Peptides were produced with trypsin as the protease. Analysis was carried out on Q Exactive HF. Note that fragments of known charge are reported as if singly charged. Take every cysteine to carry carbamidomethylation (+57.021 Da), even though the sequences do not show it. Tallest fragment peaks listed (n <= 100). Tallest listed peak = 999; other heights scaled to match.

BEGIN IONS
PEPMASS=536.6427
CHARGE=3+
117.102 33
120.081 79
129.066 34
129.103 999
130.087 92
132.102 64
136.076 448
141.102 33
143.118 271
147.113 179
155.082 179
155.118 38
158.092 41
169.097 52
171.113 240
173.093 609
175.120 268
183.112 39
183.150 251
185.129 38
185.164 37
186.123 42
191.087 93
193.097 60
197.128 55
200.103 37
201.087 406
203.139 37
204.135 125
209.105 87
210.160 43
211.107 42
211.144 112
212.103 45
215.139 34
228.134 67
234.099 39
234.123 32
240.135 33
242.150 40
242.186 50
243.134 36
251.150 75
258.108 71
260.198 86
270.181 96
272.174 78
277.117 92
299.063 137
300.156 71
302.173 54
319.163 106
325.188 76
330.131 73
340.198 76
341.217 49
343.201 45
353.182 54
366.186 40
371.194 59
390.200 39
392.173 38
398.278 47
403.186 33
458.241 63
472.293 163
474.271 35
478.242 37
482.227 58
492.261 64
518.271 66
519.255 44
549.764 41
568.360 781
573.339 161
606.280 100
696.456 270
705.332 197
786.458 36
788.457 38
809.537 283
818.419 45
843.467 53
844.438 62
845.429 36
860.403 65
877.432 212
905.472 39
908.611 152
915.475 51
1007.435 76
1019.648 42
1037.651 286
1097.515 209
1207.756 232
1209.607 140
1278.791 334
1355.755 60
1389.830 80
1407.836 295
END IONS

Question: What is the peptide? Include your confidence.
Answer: AEEAGIEVLKPAKPR
How sure: secure, 99%
Lower-ranked matches: none close

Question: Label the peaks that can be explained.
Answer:
y1	175.120
y2	272.174
y5	568.360
y6	696.456
y7	809.537
y8	908.611
y9	1037.651
y11	1207.756
y12	1278.791
y13	1407.836
b2	201.087
b3	330.131
y1-NH3	158.092
y9-H2O	1019.648
y13-H2O	1389.830
a2	173.093
internal AGI	242.150
internal EAG	258.108
internal GIE	300.156
internal EAGI	371.194

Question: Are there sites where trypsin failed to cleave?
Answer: The peptide contains none.